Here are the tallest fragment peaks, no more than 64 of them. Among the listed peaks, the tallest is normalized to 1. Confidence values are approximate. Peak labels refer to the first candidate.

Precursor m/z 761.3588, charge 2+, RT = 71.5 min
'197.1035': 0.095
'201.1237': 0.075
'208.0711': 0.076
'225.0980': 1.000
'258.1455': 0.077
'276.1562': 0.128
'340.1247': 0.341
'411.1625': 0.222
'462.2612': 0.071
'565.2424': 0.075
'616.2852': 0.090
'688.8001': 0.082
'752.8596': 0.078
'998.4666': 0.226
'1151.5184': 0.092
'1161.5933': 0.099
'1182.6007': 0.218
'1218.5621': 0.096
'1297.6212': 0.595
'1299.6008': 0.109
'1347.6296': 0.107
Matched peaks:
197.1035: a2
201.1237: LS internal
225.0980: b2
258.1455: y2-H2O
276.1562: y2
340.1247: b3
411.1625: b4
462.2612: y4
565.2424: b11-H2O^2
752.8596: parent-NH3^2
998.4666: y9
1182.6007: y11
1297.6212: y12
Proposed sequence: SHDALESNALSVEK with a sodium ion in place of a proton (+21.982 Da); the site is not settled
Confidence: low
Competing matches: nothing close

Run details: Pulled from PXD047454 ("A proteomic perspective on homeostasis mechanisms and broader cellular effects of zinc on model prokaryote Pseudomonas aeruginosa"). The sample was obtained from Pseudomonas aeruginosa PAO1. Recorded for this sample: material: cells; medium: M9 minimal medium; time: 16 h (mid-log phase). The digestion used trypsin. The peptides were measured on Q Exactive.